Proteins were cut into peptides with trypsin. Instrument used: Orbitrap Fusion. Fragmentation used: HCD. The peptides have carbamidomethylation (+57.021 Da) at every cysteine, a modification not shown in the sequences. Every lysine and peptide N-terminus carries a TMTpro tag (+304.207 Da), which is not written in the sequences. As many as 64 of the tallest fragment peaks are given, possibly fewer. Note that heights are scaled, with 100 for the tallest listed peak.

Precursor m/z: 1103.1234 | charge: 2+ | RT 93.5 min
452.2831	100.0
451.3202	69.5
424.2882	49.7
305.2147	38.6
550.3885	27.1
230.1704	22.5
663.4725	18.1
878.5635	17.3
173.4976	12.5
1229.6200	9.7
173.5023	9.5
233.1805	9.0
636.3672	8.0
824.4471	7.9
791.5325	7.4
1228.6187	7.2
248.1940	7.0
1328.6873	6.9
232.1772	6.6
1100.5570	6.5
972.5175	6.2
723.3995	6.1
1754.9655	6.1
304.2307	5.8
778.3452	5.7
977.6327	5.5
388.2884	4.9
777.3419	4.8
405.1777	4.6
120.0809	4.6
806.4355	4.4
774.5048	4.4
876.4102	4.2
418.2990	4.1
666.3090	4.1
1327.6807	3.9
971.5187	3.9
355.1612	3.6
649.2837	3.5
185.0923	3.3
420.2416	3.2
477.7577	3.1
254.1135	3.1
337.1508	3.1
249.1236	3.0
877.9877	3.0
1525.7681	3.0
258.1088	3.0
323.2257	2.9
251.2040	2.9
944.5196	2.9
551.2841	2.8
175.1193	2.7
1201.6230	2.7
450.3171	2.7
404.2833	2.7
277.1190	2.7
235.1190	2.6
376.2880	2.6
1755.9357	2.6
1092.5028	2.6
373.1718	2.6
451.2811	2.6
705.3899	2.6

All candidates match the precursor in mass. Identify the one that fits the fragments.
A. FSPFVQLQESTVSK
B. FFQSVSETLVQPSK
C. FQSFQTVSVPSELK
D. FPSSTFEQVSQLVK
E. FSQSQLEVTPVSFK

FPSSTFEQVSQLVK (D). Tally of matched b and y ions: 3 for A, 2 for B, 2 for C, 14 for D and 2 for E.

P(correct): 99%
Explained peaks: 120.0809 immonium F, 185.0923 int. PS, 249.1236 int. TF, 258.1088 int. EQ, 277.1190 int. FE, 305.2147 whole tag, 373.1718 int. PSST, 405.1777 int. FEQ, 424.2882 a1+, 451.3202 y1+, 452.2831 b1+, 550.3885 y2+, 636.3672 b3+, 649.2837 int. PSSTFE, 663.4725 y3+, 705.3899 b4-H2O+, 723.3995 b4+, 774.5048 y4-NH3+, 791.5325 y4+, 806.4355 b5-H2O+, 824.4471 b5+, 878.5635 y5+, 971.5187 b6+, 977.6327 y6+, 1100.5570 b7+, 1228.6187 b8+, 1229.6200 b8+ isotope, 1327.6807 b9+